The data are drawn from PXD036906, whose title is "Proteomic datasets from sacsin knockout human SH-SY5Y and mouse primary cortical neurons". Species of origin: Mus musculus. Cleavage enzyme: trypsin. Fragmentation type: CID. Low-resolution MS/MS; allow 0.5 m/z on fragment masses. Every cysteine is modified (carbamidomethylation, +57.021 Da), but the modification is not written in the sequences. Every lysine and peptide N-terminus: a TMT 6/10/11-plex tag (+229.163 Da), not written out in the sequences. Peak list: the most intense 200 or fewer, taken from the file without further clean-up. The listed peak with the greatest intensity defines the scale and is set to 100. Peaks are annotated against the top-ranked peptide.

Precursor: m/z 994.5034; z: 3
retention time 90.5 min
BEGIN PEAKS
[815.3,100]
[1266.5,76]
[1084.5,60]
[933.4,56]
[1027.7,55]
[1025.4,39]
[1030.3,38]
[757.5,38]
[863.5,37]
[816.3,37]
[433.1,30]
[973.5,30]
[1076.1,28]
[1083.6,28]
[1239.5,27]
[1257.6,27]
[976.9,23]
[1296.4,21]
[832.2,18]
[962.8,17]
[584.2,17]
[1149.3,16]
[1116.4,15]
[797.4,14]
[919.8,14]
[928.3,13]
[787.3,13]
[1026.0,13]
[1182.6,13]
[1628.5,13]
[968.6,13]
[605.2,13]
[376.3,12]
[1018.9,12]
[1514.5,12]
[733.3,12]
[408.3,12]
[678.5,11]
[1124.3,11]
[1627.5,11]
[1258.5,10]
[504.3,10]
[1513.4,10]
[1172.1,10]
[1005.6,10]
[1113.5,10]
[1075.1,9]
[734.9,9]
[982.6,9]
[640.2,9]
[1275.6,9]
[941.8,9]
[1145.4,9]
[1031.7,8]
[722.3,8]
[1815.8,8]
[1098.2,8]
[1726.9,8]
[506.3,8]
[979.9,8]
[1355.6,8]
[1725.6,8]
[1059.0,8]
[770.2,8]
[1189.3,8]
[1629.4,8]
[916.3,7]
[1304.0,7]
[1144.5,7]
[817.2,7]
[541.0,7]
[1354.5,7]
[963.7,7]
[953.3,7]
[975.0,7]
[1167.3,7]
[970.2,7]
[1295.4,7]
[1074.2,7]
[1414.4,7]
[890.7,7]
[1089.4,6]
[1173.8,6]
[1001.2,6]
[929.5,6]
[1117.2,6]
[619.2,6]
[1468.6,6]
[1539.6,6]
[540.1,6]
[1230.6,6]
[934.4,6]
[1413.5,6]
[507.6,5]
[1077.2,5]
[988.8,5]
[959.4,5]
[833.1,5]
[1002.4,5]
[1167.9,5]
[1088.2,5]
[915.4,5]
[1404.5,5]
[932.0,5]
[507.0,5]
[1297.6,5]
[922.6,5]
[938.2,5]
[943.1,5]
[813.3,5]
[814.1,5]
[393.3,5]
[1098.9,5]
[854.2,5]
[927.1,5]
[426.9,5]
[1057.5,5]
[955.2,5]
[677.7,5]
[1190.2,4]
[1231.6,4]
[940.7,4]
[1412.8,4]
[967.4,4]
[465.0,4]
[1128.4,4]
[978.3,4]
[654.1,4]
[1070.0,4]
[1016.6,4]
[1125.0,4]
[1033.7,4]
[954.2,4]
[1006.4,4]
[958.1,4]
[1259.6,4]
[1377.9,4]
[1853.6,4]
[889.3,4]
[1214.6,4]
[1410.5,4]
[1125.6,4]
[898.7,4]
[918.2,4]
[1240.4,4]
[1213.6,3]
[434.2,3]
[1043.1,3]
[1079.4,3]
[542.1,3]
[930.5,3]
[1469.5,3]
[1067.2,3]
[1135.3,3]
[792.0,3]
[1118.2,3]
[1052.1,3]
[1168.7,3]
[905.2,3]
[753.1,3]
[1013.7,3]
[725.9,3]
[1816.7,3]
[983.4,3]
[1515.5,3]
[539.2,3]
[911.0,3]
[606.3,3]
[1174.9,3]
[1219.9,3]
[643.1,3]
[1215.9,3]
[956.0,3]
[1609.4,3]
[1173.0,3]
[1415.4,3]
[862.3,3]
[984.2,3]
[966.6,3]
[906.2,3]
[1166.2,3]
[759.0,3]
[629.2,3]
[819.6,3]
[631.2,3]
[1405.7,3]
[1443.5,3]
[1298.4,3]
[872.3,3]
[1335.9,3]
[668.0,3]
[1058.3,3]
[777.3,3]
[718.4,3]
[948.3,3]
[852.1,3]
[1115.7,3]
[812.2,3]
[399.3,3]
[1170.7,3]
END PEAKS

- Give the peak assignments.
  815.3 → y6
1266.5 → b21-H2O^2+
1084.5 → b17^2+
933.4 → y16^2+
1027.7 → b16^2+
757.5 → b11^2+
816.3 → y6 isotope
433.1 → y2
1239.5 → b20^2+
1257.6 → y10
962.8 → b15^2+
1116.4 → b7
797.4 → y6-H2O
1628.5 → b12 isotope
605.2 → y4
376.3 → y1
408.3 → y6^2+
1627.5 → b12
1258.5 → y10 isotope
504.3 → y3
1113.5 → y19^2+
1075.1 → b17-H2O^2+
734.9 → y12^2+
1145.4 → a8
1117.2 → b7 isotope
1468.6 → y12
1057.5 → y8
1853.6 → b14
434.2 → y2 isotope
1469.5 → y12 isotope
606.3 → y4 isotope
718.4 → y5

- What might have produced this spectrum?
  1. YSYNPFDGPNENPEAELPLTAGK | 99%